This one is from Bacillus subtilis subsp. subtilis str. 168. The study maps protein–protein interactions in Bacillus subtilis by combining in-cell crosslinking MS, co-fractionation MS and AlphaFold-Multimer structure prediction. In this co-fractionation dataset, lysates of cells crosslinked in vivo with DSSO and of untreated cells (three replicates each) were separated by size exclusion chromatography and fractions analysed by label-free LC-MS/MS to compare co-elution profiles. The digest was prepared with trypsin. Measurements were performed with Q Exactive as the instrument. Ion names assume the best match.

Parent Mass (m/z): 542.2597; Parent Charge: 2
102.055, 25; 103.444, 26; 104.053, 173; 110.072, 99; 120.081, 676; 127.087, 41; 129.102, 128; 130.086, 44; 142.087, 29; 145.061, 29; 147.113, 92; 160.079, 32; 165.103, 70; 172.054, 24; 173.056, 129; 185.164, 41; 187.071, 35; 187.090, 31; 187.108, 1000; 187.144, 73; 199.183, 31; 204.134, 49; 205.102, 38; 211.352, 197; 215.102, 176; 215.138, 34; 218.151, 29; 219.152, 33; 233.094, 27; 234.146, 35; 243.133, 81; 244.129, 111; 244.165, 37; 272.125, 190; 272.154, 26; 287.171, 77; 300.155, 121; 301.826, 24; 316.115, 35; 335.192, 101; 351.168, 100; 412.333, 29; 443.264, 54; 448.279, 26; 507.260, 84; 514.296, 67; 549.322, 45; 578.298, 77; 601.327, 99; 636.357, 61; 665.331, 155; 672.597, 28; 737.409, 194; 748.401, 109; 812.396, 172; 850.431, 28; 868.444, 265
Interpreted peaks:
- 147.113: y1
- 204.134: y2
- 351.168: y3
- 507.260: y5
- 578.298: y6
- 665.331: y7
- 812.396: y8
- 173.056: b2
- 272.125: b3
- 129.102: y1-H2O
- 130.086: y1-NH3
- 187.108: y2-NH3
- 287.171: y3-CH4SO
- 443.264: y5-CH4SO
- 514.296: y6-CH4SO
- 601.327: y7-CH4SO
- 748.401: y8-CH4SO
- 145.061: a2
- 244.129: a3
- 104.053: M immonium
- 120.081: F immonium
Proposed sequence: DGVFSAGVM[Oxidation]GK - 99%
Calculated monoisotopic mass: 1082.5066 Da; Share of listed intensity explained: 62%; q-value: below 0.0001; Taxon: Bacillus subtilis; Residues the ladder does not order: D1-G2, G7-V8